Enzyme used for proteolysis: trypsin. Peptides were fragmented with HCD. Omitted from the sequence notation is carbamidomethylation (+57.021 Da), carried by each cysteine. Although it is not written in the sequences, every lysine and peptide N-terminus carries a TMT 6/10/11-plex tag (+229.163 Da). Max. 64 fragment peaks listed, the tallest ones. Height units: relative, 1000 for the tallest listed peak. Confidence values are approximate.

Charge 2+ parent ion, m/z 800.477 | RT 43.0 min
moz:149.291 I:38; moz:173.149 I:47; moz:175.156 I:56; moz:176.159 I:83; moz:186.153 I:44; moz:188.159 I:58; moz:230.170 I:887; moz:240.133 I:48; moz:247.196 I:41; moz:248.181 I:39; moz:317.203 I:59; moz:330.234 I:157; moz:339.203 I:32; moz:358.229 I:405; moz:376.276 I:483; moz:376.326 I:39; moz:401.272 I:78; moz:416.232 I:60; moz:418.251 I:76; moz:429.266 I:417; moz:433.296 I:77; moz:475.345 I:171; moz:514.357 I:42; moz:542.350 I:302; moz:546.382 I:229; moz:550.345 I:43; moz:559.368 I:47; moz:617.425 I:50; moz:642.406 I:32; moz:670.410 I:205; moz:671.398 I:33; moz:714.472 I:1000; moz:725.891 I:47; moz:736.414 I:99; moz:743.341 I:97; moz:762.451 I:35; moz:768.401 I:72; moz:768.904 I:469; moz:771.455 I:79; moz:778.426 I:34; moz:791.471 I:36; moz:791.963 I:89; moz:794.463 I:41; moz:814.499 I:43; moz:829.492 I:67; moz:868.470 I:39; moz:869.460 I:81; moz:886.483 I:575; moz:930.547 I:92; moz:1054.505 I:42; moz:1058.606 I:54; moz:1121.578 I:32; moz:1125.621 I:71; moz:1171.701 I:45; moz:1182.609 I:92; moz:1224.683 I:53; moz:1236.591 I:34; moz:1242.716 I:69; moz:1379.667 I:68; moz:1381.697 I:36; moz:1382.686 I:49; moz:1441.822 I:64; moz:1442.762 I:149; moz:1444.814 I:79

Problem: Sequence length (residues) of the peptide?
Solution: Peptide length = 11 residues.

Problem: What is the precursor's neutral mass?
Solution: Multiplying (m/z − 1.00728) by 2 gives a neutral mass of 1598.939 Da.

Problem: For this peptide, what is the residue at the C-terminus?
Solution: Lysine, i.e. K.

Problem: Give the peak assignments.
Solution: y1 376.276 | y2 475.345 | y3 546.382 | y4 617.425 | y5 714.472 | y6 829.492 | y7 930.547 | y8 1058.606 | y10 1242.716 | b1 358.229 | b2 429.266 | b3 542.350 | b4 670.410 | b5 771.455 | b6 886.483 | b9 1125.621 | b10 1224.683 | b6-H2O 868.470 | b6-NH3 869.460 | a1 330.234 | a2 401.272 | a3 514.357 | p-H2O++ 791.471 | p-NH3++ 791.963 | internal PAA 240.133 | internal PAAV 339.203 | whole tag 230.170

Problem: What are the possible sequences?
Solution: QALQTDPAAVK (prob. 99%)

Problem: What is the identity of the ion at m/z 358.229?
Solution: m/z 358.229 represents b1, namely the first residue (Q), charge 1+.

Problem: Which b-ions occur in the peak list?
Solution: b1, b2, b3, b4, b5, b6, b9 and b10.

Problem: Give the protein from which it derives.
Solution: Unconventional myosin-IXb (MYO9B, Q13459, Homo sapiens), residues 1748 to 1758 (not unique: other genes encoding it, 1).